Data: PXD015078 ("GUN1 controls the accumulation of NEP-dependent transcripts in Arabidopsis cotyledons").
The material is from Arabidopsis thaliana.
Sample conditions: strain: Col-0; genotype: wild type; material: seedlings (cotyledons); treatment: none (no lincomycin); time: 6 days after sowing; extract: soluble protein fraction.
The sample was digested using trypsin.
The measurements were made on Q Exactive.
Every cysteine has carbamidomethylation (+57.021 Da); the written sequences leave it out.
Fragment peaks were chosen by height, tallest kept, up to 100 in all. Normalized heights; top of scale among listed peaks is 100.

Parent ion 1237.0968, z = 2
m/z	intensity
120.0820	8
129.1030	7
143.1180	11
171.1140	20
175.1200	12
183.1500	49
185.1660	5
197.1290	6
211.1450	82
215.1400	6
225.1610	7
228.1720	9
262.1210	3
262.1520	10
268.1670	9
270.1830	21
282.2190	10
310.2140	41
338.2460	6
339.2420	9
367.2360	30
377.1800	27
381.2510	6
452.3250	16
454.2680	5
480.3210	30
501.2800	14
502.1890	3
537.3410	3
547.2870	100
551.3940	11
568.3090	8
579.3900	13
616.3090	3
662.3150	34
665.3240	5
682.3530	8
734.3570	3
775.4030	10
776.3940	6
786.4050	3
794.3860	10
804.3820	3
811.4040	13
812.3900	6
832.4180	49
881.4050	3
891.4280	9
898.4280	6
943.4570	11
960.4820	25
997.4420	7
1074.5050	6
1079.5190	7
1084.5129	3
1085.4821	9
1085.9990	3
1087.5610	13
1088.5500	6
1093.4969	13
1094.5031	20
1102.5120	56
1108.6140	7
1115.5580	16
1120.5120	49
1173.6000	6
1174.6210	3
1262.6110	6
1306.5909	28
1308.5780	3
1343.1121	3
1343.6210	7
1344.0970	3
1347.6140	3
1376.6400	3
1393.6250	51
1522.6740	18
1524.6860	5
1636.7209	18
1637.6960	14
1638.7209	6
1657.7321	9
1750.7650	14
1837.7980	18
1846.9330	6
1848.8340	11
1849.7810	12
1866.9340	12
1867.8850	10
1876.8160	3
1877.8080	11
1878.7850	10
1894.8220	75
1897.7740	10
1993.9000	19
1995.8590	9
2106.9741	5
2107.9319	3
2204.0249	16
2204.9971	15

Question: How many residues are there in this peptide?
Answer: Its length is 23 residues.

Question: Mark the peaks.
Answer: 175.1200 -> y1, 262.1520 -> y2, 377.1800 -> y3, 547.2870 -> y5, 662.3150 -> y6, 775.4030 -> y7, 832.4180 -> y8, 960.4820 -> y9, 1120.5120 -> y10, 1306.5909 -> y11, 1393.6250 -> y12, 1522.6740 -> y13, 1636.7209 -> y14, 1750.7650 -> y15, 1837.7980 -> y16, 1894.8220 -> y17, 997.4420 -> y18²⁺, 2106.9741 -> y19, 2204.0249 -> y20, 1102.5120 -> y20²⁺, 171.1140 -> b2, 270.1830 -> b3, 367.2360 -> b4, 480.3210 -> b5, 579.3900 -> b6, 943.4570 -> y9-NH3, 1876.8160 -> y17-H2O, 1093.4969 -> y20-H2O²⁺, 143.1180 -> a2, 339.2420 -> a4, 452.3250 -> a5, 551.3940 -> a6, 183.1500 -> internal PL-CO, 197.1290 -> internal VP, 211.1450 -> internal PL, 310.2140 -> internal LVP, 454.2680 -> internal PLVGS, 568.3090 -> internal PLVGSN

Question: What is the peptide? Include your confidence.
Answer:
#1 GLVPLVGSNNESWCQGLDGLS[Formyl]SR (very likely)

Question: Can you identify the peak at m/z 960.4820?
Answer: That peak, m/z 960.4820, is y9: the last 9 residues (QGLDGLSSR), charge 1+.